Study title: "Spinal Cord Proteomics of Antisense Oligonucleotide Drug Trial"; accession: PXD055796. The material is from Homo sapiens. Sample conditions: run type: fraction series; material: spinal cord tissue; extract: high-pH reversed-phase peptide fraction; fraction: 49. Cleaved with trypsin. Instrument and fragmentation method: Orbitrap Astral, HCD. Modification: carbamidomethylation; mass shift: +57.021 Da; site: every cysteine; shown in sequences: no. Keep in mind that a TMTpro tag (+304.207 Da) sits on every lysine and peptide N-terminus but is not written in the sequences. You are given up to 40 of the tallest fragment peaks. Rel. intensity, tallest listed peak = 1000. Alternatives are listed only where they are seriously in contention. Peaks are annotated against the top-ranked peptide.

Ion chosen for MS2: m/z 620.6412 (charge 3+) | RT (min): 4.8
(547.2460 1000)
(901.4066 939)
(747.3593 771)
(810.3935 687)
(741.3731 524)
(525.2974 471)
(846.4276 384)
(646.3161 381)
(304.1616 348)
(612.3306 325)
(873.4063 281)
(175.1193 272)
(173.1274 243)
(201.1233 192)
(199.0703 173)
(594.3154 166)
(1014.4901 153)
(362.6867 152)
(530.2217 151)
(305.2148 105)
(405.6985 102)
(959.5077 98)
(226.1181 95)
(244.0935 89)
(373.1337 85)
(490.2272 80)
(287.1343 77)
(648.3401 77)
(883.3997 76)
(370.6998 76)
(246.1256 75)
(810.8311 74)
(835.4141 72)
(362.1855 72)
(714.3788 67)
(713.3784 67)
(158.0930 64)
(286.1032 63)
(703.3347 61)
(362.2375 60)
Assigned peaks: y1 +R 175.1193; y2 +E 304.1616; y4 +GE 490.2272; y5 +G 547.2460; y6 +V 646.3161; y7 +T 747.3593; y8 +V 846.4276; y9 +I 959.5077; b1 +G 362.2375; b2 +Y 525.2974; b3 +S 612.3306; b4 +E 741.3731; b5 +C 901.4066; b6 +I 1014.4901; y1-17 158.0930; y2-17 287.1343; y5-17 530.2217; b3-18 594.3154; b5-18 883.3997; a4 713.3784; a5 873.4063; internal VT-28 173.1274; internal VT 201.1233; internal GGE 244.0935; internal GGEE 373.1337; intact tag 305.2148
Top candidate: GYSECIVTVGGEER
Confidence in the match: 0.99
Formula: C72[13C]7H127N19[15N]2O28S; Calculated monoisotopic mass: 1858.9056 Da; Matched intensity: 80%; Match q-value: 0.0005; From protein: Gigaxonin (GAN, Q9H2C0); Residues: 270-283; Protein's organism: Homo sapiens; Residues whose order the peaks leave open: G11-E12